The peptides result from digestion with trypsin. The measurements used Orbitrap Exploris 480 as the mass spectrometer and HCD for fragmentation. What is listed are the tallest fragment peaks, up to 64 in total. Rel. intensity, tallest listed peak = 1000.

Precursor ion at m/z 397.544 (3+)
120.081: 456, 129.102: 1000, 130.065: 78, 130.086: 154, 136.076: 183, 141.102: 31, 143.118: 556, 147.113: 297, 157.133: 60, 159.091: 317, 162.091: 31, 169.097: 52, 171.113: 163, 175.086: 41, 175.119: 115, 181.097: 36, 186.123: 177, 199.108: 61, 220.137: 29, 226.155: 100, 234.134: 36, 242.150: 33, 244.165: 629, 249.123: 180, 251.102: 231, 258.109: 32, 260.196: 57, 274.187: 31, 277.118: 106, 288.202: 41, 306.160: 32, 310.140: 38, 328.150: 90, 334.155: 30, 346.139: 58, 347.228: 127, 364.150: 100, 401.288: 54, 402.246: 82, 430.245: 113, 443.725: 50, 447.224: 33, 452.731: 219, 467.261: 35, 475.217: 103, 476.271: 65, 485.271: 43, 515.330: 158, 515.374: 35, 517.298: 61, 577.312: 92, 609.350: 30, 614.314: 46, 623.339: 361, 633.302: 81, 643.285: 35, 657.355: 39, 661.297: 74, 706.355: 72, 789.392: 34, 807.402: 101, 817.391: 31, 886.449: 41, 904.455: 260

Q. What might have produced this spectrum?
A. TGKPTEFWPK
Confidence: 0.99

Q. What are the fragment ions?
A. 147.113 = y1, 244.165 = y2, 430.245 = y3, 577.312 = y4, 706.355 = y5, 807.402 = y6, 904.455 = y7, 452.731 = y7²⁺, 485.271 = b5, 614.314 = b6, 129.102 = y1-H2O, 130.086 = y1-NH3, 226.155 = y2-H2O, 789.392 = y6-H2O, 886.449 = y7-H2O, 443.725 = y7-H2O²⁺, 467.261 = b5-H2O, 234.134 = b5-H2O²⁺, 310.140 = internal-PTE-H2O, 328.150 = internal-PTE, 475.217 = internal-PTEF, 661.297 = internal-PTEFW, 120.081 = immonium F, 159.091 = immonium W

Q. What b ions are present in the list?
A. b5 and b6.

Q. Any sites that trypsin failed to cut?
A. None were missed.